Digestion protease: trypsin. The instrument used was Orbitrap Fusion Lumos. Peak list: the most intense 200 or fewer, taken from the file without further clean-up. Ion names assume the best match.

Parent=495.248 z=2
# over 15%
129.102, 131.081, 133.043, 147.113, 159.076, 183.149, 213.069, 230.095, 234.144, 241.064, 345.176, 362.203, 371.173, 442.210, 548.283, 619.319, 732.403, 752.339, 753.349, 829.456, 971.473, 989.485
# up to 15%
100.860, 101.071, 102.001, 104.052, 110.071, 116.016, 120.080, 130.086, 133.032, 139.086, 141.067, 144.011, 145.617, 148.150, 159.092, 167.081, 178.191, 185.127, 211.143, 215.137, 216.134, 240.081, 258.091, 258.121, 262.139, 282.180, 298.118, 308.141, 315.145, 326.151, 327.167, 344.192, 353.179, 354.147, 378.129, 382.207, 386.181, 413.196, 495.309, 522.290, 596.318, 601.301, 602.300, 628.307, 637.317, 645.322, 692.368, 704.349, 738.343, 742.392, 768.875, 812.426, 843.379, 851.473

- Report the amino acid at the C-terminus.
  Lysine [K].

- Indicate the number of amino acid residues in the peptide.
  A total of 8 residues.

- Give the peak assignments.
  101.071 immonium Q | 129.102 y1-H2O+ | 130.086 y1-NH3+ | 133.043 a1+ | 147.113 y1+ | 159.092 immonium W | 183.149 internal-PL-CO | 185.127 internal-LA | 211.143 internal-PL | 216.134 y2-H2O+ | 230.095 a2+ | 234.144 y2+ | 240.081 b2-H2O+ | 258.091 b2+ | 258.121 internal-AW | 282.180 internal-PLA | 315.145 internal-WQ | 344.192 y3-H2O+ | 345.176 y3-NH3+ | 362.203 y3+ | 371.173 b3+ | 386.181 internal-AWQ | 442.210 b4+ | 548.283 y4+ | 596.318 internal-PLAWQ | 619.319 y5+ | 732.403 y6+ | 738.343 b6-H2O+ | 812.426 y7-NH3+ | 829.456 y7+ | 843.379 b7+ | 989.485 precursor+

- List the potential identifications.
  C(cam)PLAWQSK - 99%

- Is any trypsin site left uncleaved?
  Zero.

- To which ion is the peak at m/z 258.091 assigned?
  m/z 258.091 corresponds to b2+, i.e. the first 2 residues (CP), charge 1+.

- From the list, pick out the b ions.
  b2, b3, b4 and b7.